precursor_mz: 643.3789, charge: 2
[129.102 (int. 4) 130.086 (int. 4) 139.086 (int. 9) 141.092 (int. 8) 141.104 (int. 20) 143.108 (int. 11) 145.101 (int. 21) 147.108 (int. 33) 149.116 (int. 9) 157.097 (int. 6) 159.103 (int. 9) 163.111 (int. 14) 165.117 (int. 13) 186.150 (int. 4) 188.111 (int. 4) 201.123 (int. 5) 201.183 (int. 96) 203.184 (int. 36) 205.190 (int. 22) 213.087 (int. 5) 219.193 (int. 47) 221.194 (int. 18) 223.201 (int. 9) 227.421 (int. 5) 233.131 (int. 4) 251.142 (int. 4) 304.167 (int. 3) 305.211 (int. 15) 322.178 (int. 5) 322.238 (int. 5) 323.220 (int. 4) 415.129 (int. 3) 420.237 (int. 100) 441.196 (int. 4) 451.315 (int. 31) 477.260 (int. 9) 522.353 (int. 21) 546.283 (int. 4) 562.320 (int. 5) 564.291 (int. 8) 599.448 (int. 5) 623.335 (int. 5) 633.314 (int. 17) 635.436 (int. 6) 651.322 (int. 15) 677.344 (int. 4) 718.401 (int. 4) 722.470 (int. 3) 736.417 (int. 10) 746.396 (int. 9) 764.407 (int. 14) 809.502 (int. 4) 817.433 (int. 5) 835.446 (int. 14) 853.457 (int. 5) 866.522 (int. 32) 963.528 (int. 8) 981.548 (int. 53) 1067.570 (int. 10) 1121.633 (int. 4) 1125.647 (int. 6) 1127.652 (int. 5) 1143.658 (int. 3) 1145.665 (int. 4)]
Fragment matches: 451.32 -> y1; 522.35 -> y2; 635.44 -> y3; 722.47 -> y4; 809.50 -> y5; 866.52 -> y6; 420.24 -> b1; 477.26 -> b2; 564.29 -> b3; 651.32 -> b4; 764.41 -> b5; 835.45 -> b6; 546.28 -> b3-H2O; 633.31 -> b4-H2O; 746.40 -> b5-H2O; 817.43 -> b6-H2O; 305.21 -> tag ion
Sequence: (+304.21)-DGSSLAK(+304.21)
Probability: 0.55
Alternative assignments: (+304.21)-DGSLSAK(+304.21) (confidence 0.20); something unlisted (confidence 0.25)
These differ by one swap of neighbours.
Precursor neutral mass: 1284.743 Da

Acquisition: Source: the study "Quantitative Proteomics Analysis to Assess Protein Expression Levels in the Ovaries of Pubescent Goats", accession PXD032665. Source species: Capra hircus. Conditions of this sample: strain: Anhui white goat; material: ovary; itraq mix: prepubertal and pubertal ovaries. Proteolysis was carried out with trypsin. For these measurements the instrument was Q Exactive HF.